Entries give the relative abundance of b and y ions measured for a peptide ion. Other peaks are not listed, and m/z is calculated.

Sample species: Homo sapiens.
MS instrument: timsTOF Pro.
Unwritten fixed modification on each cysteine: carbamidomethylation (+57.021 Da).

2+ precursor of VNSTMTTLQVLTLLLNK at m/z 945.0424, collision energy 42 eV
374.240  66 [y3]
402.198  99 [b4]
487.324  100 [y4]
533.239  45 [b5]
600.408  29 [y5]
701.456  72 [y6]
735.334  81 [b7]
814.540  57 [y7]
913.608  38 [y8]
976.477  86 [b9]
1041.667  81 [y9]
1154.751  36 [y10]
1188.629  58 [b11]
1255.798  27 [y11]
1356.846  19 [y12]
1487.887  10 [y13]

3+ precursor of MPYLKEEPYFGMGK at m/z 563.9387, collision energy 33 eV
335.175  79 [y3]
392.196  80 [y4]
505.248  92 [b4]
539.265  71 [y5]
593.284  80 [y10(2+)]
702.328  81 [y6]
762.385  55 [b6]
799.381  93 [y7]
928.423  46 [y8]
1057.466  67 [y9]
1185.561  100 [y10]
1298.645  24 [y11]

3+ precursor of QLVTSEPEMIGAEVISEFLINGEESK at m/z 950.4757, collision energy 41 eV
663.294  9 [y6]
776.378  100 [y7]
889.463  84 [y8]
1015.477  39 [b9]
1036.531  87 [y9]
1365.690  71 [y12]